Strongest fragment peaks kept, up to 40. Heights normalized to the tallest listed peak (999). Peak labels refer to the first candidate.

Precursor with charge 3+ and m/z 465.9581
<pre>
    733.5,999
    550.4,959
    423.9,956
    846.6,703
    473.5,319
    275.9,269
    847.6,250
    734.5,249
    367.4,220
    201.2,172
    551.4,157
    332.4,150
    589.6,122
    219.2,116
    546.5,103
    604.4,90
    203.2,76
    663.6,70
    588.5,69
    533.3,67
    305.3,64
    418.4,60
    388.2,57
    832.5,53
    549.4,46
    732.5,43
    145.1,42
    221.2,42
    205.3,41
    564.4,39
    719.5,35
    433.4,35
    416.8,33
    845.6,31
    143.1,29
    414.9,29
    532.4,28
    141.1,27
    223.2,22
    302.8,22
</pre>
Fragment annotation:
| m/z | ion |
|---|---|
| 550.4 | y2 +VK[iTRAQ8plex] |
| 275.9 | y2²⁺ |
| 663.6 | y3 +L |
| 332.4 | y3²⁺ |
| 418.4 | b1 +[iTRAQ8plex]-L |
| 533.3 | b2 +D |
| 604.4 | b3 +A |
| 733.5 | b4 +E |
| 367.4 | b4²⁺ |
| 846.6 | b5 +L |
| 423.9 | b5²⁺ |
| 473.5 | b6²⁺ +V |
| 433.4 | y1-H2O |
| 532.4 | y2-H2O |
| 845.6 | y5-H2O |
| 414.9 | b5-H2O²⁺ |
| 551.4 | y2 iso1 |
| 734.5 | b4 iso1 |
| 847.6 | b5 iso1 |
Assignment: [iTRAQ8plex]-LDAELVK[iTRAQ8plex] (high, 98%)
Modified residues: an iTRAQ 8-plex tag on the N-terminus and an iTRAQ 8-plex tag on K7; Mass error: -5.0 ppm; Explained intensity: 82%; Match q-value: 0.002; Neutral mass: 1394.852 Da

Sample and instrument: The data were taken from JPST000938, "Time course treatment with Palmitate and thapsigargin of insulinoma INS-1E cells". The biological material was derived from Rattus rattus. Sample conditions: material: INS-1E insulinoma cells; strain: INS-1E. Digest: trypsin. MS instrument: LTQ Orbitrap Velos | fragmentation: CID. The fragment scans are low resolution (about ±0.5 m/z).